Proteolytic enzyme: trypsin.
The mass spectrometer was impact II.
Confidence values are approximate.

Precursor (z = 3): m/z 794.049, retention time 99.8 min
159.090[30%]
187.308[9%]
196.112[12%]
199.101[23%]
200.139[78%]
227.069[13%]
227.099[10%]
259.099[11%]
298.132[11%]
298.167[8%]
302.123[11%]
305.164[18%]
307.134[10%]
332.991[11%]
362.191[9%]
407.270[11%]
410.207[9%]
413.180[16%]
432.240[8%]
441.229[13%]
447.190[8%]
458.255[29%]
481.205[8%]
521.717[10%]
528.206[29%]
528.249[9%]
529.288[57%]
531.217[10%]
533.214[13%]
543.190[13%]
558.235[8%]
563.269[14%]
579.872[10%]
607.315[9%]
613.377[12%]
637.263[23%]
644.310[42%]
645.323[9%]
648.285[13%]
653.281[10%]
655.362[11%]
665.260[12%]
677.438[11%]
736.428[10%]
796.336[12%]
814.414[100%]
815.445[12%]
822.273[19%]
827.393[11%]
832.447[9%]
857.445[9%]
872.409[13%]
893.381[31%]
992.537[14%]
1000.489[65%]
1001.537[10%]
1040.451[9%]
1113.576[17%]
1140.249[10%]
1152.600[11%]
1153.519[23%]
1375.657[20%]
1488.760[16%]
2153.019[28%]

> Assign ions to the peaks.
imm. W (159.090); a2 (200.139); int(PE) (227.099); int(PEW) (413.180); y3-NH3 (441.229); y3 (458.255); int(PEWD) (528.206); y4 (529.288); y5 (644.310); int(PEWDH) (665.260); y7 (814.414); y8 (1000.489); y9 (1113.576); y11 (1375.657); y12 (1488.760); y17 (2153.019)

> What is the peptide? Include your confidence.
1) NIPEWDHLDFIWGLDAPWR	99%

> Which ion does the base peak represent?
The ion observed at m/z 814.414 is y7. It represents the last 7 residues (GLDAPWR), charge 1+.

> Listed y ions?
y3, y4, y5, y7, y8, y9, y11, y12 and y17.